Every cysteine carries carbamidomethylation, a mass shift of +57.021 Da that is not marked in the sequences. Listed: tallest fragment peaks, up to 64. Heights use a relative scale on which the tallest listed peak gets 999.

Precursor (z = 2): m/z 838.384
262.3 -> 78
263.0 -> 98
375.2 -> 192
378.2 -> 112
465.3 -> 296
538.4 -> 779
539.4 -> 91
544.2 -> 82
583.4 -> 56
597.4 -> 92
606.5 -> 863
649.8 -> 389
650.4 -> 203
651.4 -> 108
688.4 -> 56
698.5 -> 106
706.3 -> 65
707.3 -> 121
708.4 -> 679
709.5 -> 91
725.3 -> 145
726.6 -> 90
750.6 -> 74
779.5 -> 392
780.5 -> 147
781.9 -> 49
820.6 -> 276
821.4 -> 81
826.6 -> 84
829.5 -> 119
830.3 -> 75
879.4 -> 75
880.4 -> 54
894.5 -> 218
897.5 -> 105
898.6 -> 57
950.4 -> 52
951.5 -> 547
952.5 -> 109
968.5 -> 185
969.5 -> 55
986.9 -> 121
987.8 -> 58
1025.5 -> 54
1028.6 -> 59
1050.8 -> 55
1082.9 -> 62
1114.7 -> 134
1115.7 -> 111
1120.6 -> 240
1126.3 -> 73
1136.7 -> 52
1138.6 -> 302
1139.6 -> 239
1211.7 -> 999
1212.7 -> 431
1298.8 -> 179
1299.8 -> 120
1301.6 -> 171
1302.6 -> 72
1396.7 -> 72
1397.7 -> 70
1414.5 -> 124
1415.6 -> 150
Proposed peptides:
1. DFDSPYGDAGLYLSR	near certain, 99%
Calculated monoisotopic mass: 1674.7526 Da | Intensity explained: 82% | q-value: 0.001 | Source protein: Leucine-binding protein domain-containing protein (ACA1_279470, L8H749) | Protein positions: 80-94 | Organism: Acanthamoeba castellanii | Observed mass: 1674.753 Da | Specificity: one end was not made by the enzyme
Ion assignments: [(262.3, "y2"), (263.0, "b2"), (375.2, "y3"), (378.2, "b3"), (465.3, "b4"), (538.4, "y4"), (539.4, "y4 isotope"), (544.2, "b5-H2O"), (606.5, "y11^2"), (649.8, "y12^2"), (698.5, "y13-H2O^2"), (707.3, "b6-H2O"), (708.4, "y6"), (709.5, "y6 isotope"), (725.3, "b6"), (779.5, "y7"), (780.5, "y7 isotope"), (829.5, "p-H2O^2"), (879.4, "b8-H2O"), (880.4, "b8-H2O isotope"), (894.5, "y8"), (897.5, "b8"), (898.6, "b8 isotope"), (950.4, "b9-H2O"), (951.5, "y9"), (952.5, "y9 isotope"), (968.5, "b9"), (969.5, "b9 isotope"), (1025.5, "b10"), (1114.7, "y10"), (1115.7, "y10 isotope"), (1120.6, "b11-H2O"), (1138.6, "b11"), (1139.6, "b11 isotope"), (1211.7, "y11"), (1212.7, "y11 isotope"), (1298.8, "y12"), (1299.8, "y12 isotope"), (1301.6, "b12"), (1302.6, "b12 isotope"), (1414.5, "b13")]

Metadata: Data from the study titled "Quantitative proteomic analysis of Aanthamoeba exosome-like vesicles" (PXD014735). The sample material stems from Acanthamoeba castellanii. EVs isolated from cell-free PYG culture medium by centrifugation and exosome isolation reagent; 10 µg protein reduced, alkylated, trypsin digested in solution, desalted; nanoLC-LTQ-Orbitrap, CID, label-free. Sample details: strain: ATCC 30010; material: extracellular vesicles from culture supernatant; medium: PYG medium (proteose peptone yeast extract glucose); extract: exosome-like vesicle protein, trypsin digest, desalted. Cleavage enzyme: trypsin. Run on LTQ Orbitrap, fragmented with CID. The fragment scans are low resolution (about ±0.5 m/z).